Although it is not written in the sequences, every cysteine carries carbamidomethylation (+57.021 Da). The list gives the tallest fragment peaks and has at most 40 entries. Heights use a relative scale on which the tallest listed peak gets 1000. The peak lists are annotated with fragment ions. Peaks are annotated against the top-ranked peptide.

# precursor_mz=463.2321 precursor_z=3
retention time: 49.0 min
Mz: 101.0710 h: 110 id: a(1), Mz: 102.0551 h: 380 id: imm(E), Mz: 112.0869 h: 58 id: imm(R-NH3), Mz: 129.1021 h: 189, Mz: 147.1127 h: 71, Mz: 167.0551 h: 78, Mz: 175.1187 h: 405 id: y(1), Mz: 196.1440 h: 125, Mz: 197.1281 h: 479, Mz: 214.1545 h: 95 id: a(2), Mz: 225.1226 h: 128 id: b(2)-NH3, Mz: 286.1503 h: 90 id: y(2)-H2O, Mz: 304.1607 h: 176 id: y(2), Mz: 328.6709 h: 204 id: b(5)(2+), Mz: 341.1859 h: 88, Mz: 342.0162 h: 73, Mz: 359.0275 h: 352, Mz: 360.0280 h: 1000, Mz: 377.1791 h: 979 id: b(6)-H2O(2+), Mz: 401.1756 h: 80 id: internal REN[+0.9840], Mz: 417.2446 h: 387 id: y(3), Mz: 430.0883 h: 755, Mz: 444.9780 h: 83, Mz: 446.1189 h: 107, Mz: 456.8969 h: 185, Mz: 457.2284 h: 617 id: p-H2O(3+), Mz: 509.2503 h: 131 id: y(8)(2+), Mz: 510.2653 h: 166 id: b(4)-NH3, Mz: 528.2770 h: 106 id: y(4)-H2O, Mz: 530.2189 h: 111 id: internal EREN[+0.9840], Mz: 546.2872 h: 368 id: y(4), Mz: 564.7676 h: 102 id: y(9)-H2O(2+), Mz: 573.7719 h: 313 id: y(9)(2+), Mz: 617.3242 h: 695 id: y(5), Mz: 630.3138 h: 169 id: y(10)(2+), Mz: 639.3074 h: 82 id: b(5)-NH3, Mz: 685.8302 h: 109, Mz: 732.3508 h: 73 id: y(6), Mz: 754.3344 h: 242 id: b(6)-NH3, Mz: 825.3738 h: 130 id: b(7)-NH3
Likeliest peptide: QLEREN[+0.9840]AELER (99%)
PTMs: deamidation on N6 | Chemical formula: C56H94N18O23 | Precursor mass error: +0.4 ppm | Matched intensity: 63% | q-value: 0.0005 | Neutral mass: 1386.674 Da | Order taken from the database: R4-E5

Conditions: Organisms in this study: Homo sapiens and Mus musculus. The protease used was trypsin. Instrument = Q Exactive.